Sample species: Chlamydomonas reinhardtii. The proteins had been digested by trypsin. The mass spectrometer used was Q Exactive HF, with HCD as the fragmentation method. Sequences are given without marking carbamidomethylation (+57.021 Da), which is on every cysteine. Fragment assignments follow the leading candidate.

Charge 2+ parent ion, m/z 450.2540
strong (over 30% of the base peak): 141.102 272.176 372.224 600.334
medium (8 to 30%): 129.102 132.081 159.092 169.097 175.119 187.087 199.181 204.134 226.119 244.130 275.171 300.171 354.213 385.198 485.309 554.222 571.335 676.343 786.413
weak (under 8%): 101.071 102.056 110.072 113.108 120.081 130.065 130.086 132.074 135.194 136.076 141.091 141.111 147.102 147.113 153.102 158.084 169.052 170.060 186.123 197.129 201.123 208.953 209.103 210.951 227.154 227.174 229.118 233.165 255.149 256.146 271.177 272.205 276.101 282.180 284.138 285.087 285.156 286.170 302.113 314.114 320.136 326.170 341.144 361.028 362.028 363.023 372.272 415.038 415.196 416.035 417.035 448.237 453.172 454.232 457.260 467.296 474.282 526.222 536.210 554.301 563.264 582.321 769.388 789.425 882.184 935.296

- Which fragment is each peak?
  147.113	y1
204.134	y2
275.171	y3
372.224	y4
485.309	y5
600.334	y6
786.413	y7
300.171	b2
415.196	b3
129.102	y1-H2O
130.086	y1-NH3
186.123	y2-H2O
354.213	y4-H2O
582.321	y6-H2O
769.388	y7-NH3
385.198	y7-NH3²⁺
272.176	a2
141.102	internal-PA-CO
169.097	internal-PA
201.123	internal-DL-CO
226.119	internal-PAG
229.118	internal-DL
282.180	internal-LPA
302.113	internal-WD
326.170	internal-DLP
159.092	imm(W)

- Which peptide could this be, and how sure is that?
  LWDLPAGK
Assignment confidence: confident, 99%
Competing matches: none close

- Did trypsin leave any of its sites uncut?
  Missed sites: 0.

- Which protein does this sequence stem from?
  Flagellar WD repeat-containing protein Pf20 (PF20, P93107), residues 436 to 443.